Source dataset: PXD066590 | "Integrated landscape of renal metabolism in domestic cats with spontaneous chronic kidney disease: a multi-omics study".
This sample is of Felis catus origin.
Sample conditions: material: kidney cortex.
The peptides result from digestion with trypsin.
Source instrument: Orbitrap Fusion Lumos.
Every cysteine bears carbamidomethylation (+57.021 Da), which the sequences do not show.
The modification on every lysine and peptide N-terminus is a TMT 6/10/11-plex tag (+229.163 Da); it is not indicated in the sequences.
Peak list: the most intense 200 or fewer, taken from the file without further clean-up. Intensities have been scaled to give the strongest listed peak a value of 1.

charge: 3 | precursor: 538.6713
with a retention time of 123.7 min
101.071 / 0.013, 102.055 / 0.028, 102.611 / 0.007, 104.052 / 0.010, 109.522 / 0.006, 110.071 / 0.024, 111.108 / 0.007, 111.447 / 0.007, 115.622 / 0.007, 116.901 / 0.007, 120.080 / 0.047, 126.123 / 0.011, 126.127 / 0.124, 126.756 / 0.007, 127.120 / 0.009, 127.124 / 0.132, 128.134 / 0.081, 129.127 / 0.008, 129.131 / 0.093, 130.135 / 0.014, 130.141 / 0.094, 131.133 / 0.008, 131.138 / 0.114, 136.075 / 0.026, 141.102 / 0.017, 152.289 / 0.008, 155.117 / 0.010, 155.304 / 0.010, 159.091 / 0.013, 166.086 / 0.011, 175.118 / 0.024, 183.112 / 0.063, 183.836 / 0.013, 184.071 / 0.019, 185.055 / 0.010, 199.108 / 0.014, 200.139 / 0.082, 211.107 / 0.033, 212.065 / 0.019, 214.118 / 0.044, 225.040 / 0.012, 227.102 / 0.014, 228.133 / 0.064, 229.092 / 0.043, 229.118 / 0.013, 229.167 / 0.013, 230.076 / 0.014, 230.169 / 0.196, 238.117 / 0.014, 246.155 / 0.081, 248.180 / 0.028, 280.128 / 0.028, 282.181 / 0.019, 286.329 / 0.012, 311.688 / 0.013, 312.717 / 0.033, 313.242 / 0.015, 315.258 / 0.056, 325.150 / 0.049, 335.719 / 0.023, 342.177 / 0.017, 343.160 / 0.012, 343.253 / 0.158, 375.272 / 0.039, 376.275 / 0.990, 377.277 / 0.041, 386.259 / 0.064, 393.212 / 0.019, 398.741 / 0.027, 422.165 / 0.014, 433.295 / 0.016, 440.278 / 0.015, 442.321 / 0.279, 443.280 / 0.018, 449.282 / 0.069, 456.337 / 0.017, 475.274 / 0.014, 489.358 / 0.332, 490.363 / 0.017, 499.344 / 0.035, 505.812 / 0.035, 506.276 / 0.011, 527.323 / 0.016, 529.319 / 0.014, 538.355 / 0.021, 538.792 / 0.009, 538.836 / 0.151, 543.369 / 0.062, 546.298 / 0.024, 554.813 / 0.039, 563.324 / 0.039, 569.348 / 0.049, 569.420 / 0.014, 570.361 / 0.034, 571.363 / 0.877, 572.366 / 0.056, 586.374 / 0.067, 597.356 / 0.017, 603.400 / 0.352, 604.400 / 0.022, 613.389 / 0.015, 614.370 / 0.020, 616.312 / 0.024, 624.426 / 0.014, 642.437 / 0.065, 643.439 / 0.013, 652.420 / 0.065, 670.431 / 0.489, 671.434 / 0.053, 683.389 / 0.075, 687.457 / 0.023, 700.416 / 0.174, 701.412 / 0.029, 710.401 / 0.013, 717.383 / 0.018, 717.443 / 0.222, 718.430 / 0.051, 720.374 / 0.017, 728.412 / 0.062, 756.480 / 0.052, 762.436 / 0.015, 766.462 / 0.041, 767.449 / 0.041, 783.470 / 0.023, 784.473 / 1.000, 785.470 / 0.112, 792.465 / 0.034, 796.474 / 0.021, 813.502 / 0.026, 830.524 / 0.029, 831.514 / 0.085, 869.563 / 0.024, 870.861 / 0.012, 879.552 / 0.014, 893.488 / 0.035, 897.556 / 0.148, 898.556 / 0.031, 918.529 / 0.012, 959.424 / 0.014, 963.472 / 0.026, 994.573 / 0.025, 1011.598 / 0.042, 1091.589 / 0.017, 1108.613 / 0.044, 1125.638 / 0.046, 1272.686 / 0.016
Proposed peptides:
#1 LVEVNLNNIK (confident, 99%)
Bond coverage: 9 of 9
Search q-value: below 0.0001
Protein match: Tropomodulin 3 (TMOD3, A0ABI7ZNA3)
Position in protein: 200-209
Observed mass: 1612.992 Da
Order not shown by the fragments: none
Fragment ions: immonium E (102.055); tag reporter (126.123); tag reporter (126.127); tag reporter (127.120); tag reporter (127.124); tag reporter (128.134); tag reporter (129.127); tag reporter (129.131); tag reporter (130.135); tag reporter (130.141); tag reporter (131.133); tag reporter (131.138); int NL-CO (200.139); int VE-H2O (211.107); int VN (214.118); int NL (228.133); int NN (229.092); int VE (229.118); whole tag (230.169); a_1 (315.258); int EVN-H2O (325.150); int NLN (342.177); int EVN (343.160); b_1 (343.253); y_1 (376.275); y_1 13C (377.277); b_2 (442.321); y_2 (489.358); y_2 13C (490.363); a_3 (543.369); b_3 (571.363); b_3 13C (572.366); y_3-NH3 (586.374); y_3 (603.400); y_3 13C (604.400); a_4 (642.437); a_4 13C (643.439); b_4-H2O (652.420); b_4 (670.431); b_4 13C (671.434); y_4-NH3 (700.416); y_4 (717.443); a_5 (756.480); b_5-H2O (766.462); b_5-NH3 (767.449); b_5 (784.473); b_5 13C (785.470); y_5-NH3 (813.502); y_5 (830.524); a_6 (869.563); b_6-H2O (879.552); b_6 (897.556); b_6 13C (898.556); b_7-NH3 (994.573); b_7 (1011.598); b_8-NH3 (1108.613); b_8 (1125.638)